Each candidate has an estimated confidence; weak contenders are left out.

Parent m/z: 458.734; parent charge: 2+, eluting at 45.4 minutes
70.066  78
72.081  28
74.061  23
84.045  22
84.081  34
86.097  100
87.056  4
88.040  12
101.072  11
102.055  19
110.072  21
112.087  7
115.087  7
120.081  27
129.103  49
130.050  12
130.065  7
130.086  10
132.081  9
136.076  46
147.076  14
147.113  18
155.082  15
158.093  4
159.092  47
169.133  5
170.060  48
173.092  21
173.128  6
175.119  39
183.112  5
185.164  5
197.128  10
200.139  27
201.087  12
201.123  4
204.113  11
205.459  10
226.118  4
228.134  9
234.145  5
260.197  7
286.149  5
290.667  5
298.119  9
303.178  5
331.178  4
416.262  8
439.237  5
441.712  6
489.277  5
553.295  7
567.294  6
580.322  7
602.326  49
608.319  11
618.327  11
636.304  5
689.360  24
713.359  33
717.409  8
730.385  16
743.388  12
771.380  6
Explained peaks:
175.119	y1 +R
303.178	y2 +Q
416.262	y3 +L
602.326	y5 +GE
730.385	y6 +Q
158.093	y1-NH3
286.149	y2-NH3
713.359	y6-NH3
298.119	b2-NH3
84.045	E-H2O immonium
86.097	L/I immonium
101.072	Q immonium
102.055	E immonium
112.087	R-NH3 immonium
159.092	W immonium
Leading candidate: WQGELQR 99%
Modifications: none
Chemical formula: C40H61N13O12
Matched intensity: 34%
Cleavages seen: 5 of 6
From protein: General transcription factor 3C polypeptide 1 (GTF3C1, Q12789)
Protein positions: 189-195
Species: Homo sapiens
Precursor neutral mass: 915.453 Da
Residues whose order the peaks leave open: G3-E4

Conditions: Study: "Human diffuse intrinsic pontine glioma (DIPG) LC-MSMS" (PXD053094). The biological material was derived from Homo sapiens. Conditions of this sample: material: anti-Flag immunoprecipitate from whole-cell lysate; extract: Flag affinity pull-down, SDS-PAGE gel bands. Enzymatic digestion was performed using trypsin. Peptides were fragmented with HCD and the spectra were recorded on Q Exactive HF.